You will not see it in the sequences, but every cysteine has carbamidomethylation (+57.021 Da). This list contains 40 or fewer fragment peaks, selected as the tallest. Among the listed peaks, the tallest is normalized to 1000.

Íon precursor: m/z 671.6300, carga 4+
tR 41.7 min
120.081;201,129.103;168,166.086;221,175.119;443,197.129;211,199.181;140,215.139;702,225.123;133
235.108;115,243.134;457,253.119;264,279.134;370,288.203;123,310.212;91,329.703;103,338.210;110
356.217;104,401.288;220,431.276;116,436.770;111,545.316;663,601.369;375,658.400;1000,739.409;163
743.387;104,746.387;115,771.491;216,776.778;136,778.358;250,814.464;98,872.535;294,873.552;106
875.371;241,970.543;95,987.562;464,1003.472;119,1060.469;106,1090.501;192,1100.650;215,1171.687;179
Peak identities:
y(1)	175.119
y(3)	431.276
y(4)	545.316
y(5)	658.400
y(5)^2	329.703
y(6)	771.491
y(7)	872.535
y(7)^2	436.770
y(8)	987.562
y(9)	1100.650
y(10)	1171.687
y(21)^3	776.778
y(22)^3	814.464
b(2)	243.134
b(3)	356.217
y(8)-NH3	970.543
b(2)-H2O	225.123
b(3)-H2O	338.210
a(2)	215.139
Proposed peptide: ELIIGDRQTGKTSIAIDTIINQKR - good, 90%
Mods: none
Formula: C115H203N35O38
Calculated monoisotopic mass: 2682.5028 Da
Precursor error: -4.4 ppm
Intensity explained: 59%
Source protein: ATP synthase F(1) complex subunit alpha, mitochondrial (ATP5F1A, P25705)
Precursor neutral mass: 2682.491 Da
Residues the ladder does not order: E1-L2, I4-I14, Q22-K23

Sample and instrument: The sample was obtained from Homo sapiens. Protease for the digest: trypsin. Ions fragmented via HCD.